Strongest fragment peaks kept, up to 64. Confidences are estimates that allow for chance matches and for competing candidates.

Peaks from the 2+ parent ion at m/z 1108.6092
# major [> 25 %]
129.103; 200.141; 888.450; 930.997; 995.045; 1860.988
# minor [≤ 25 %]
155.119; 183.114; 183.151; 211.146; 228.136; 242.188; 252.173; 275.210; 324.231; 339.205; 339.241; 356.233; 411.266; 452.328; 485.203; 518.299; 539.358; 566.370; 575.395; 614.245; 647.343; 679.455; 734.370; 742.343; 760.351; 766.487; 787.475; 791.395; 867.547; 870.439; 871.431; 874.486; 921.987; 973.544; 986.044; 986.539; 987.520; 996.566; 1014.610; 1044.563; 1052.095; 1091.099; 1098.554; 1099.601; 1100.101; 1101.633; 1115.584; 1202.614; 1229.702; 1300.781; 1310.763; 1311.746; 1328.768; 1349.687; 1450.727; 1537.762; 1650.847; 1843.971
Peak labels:
ion	m/z
y2 +KK	275.210
y4 +NE	518.299
y5 +E	647.343
y6 +S	734.370
y7 +G	791.395
y8 +P	888.450
y9 +V	987.520
y10 +Q	1115.584
y11 +S	1202.614
y12 +F	1349.687
y13 +T	1450.727
y14 +S	1537.762
y15 +L	1650.847
y17 +PL	1860.988
y17(2+)	930.997
y18(2+) +K	995.045
b2 +NI	228.136
b3 +K	356.233
b5 +PL	566.370
b6 +L	679.455
b7 +S	766.487
b8 +T	867.547
b9 +F	1014.610
b10 +S	1101.633
b11 +Q	1229.702
b12 +V	1328.768
y1-H2O	129.103
y8-H2O	870.439
y8-NH3	871.431
y10-NH3	1098.554
y17-NH3	1843.971
y17-H2O(2+)	921.987
y18-H2O(2+)	986.044
y18-NH3(2+)	986.539
b3-NH3	339.205
b12-H2O	1310.763
b12-NH3	1311.746
a2	200.141
a12	1300.781
precursor-H2O(2+)	1099.601
precursor-NH3(2+)	1100.101
internal-PL-CO	183.151
internal-PL	211.146
internal-IK	242.188
internal-PLL	324.231
internal-IKP	339.241
internal-PLLS	411.266
internal-IKPL	452.328
internal-PGSEN	485.203
internal-PGSENE	614.245
Ranked matches: {"NIKPLLSTFSQVPGSENEKK": "99%"}
Mods: none | Formula: C98H162N26O32 | Theoretical neutral mass: 2215.1848 Da | Organism: Homo sapiens | Neutral mass: 2215.204 Da

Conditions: Taxonomy: Homo sapiens. Digestion of the proteins employed trypsin. Fragmentation method: HCD.